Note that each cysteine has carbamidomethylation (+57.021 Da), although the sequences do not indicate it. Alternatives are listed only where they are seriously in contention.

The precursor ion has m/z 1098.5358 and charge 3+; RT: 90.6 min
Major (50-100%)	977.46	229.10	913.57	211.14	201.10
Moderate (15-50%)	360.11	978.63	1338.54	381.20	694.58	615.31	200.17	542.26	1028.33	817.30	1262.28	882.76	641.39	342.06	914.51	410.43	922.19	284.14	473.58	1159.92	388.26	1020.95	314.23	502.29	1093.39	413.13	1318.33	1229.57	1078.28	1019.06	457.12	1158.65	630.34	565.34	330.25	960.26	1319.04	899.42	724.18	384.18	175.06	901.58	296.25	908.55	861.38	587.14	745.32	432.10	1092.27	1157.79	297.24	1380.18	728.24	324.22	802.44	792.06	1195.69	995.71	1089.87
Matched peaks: 175.06 [y1], 565.34 [y5], 694.58 [y6], 977.46 [y9], 1092.27 [y10], 1338.54 [y12], 1157.79 [y22++], 1318.33 [y25++], 229.10 [b2], 360.11 [b3], 817.30 [b16++], 922.19 [b18++], 615.31 [b18+++], 1028.33 [b20++], 211.14 [b2-H2O], 342.06 [b3-H2O], 542.26 [b5-H2O], 1019.06 [b20-H2O++], 201.10 [a2], 1195.69 [a12], 330.25 [y3-NH3 or b6++], 1093.39 [y20++ or b21-NH3++]
Sequence: EVMISVIAHAGDGNTHPLIVFDPADEAM[+15.9949]TAR
Match confidence: confident
Modifications: oxidation on M28 | From protein: Glycolate oxidase FAD-linked subunit (MSMEI_4909, I7FRG0) | Precursor neutral mass: 3292.586 Da

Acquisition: Species sampled: Mycolicibacterium smegmatis. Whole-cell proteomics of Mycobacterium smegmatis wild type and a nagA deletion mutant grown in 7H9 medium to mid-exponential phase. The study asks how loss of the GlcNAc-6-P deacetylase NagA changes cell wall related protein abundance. Experimental condition: material: whole cells; medium: Middlebrook 7H9; time: mid-exponential phase (OD600 0.8); genotype: nagA deletion mutant. Proteolysis was carried out with trypsin. Note that the instrument was Orbitrap Fusion. Expect fragment mass errors of up to 0.5 m/z.